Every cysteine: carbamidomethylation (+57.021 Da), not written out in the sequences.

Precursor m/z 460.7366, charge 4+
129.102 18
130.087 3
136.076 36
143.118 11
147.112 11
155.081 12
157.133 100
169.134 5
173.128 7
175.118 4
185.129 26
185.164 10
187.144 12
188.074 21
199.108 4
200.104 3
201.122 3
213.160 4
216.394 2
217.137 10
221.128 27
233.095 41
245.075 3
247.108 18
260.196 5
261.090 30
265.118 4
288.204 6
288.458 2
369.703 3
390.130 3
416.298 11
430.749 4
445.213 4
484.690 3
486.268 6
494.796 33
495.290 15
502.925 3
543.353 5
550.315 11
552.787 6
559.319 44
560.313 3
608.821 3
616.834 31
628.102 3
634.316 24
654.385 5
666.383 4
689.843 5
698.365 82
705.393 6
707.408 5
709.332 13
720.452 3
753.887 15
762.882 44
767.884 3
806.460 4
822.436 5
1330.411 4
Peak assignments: 147.112: y1 +K | 416.298: y3 +LR | 494.796: y8^2 | 559.319: y9^2 +E | 616.834: y10^2 +D | 698.365: y11^2 +Y | 762.882: y12^2 +E | 185.129: b2 +AL | 445.213: b4 +ME | 129.102: y1-H2O | 130.087: y1-NH3 | 550.315: y9-H2O^2 | 753.887: y12-H2O^2 | 157.133: a2 | 173.128: SL-CO internal | 201.122: SL internal | 233.095: ME-CO internal | 245.075: DE internal | 261.090: ME internal | 486.268: ESLR internal | 136.076: immonium Y
Top candidate: ALMEYDESLRSELRK
Confidence: 99%
Modified residues: none
Formula: C78H130N22O27S
Precursor error: -1.3 ppm
Protein match: Small ribosomal subunit protein uS9 (rpsI, P0A7X5)
Neutral mass: 1838.917 Da
Order not shown by the fragments: A1-L2, S8-E12, L13-R14

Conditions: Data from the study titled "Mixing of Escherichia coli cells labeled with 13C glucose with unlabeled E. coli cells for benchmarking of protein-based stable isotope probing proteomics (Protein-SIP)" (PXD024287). Taxon: Escherichia coli. The sample: strain: K-12; material: cell pellet; medium: M9 minimal medium with glucose. Digestion enzyme: trypsin. The fragmentation method was HCD, and the measurements were made on Q Exactive Plus.